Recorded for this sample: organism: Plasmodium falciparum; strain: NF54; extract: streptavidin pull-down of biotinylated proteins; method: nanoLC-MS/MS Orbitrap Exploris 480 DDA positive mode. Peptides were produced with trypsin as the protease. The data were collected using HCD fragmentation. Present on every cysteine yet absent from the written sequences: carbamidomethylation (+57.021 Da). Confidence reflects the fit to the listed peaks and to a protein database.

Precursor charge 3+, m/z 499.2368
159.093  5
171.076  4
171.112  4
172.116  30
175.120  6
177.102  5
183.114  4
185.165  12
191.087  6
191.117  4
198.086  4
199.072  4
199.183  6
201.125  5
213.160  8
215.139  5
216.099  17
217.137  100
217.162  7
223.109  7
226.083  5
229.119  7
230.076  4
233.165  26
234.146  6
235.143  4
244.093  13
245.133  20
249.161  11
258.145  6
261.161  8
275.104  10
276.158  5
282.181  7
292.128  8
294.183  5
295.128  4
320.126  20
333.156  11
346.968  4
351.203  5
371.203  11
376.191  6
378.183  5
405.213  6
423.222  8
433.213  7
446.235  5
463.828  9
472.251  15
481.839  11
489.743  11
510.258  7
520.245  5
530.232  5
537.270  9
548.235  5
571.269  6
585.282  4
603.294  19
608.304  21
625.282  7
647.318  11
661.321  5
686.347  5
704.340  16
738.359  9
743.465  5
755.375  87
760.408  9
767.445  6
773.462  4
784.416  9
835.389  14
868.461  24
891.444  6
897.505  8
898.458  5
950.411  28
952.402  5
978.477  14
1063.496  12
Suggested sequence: IN[+0.9840]GFLDMTMTHSK
ID confidence: 98%
Could also be: -
PTMs: deamidation on N2
Molecular formula: C64H102N16O21S2
Theoretical neutral mass: 1494.6847 Da
Precursor mass error: +2.6 ppm
Cleavages seen: 9 of 12
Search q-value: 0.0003
Precursor neutral mass: 1494.689 Da
Fragment matches:
* 177.102 = y3-H2O^2+
* 201.125 = a2
* 229.119 = b2
* 234.146 = y2
* 258.145 = a3
* 371.203 = y3
* 405.213 = a4
* 433.213 = b4
* 472.251 = y4
* 585.282 = y5-H2O
* 603.294 = y5
* 625.282 = y11-H2O^2+
* 661.321 = b6
* 704.340 = y6
* 835.389 = y7
* 950.411 = y8
* 1063.496 = y9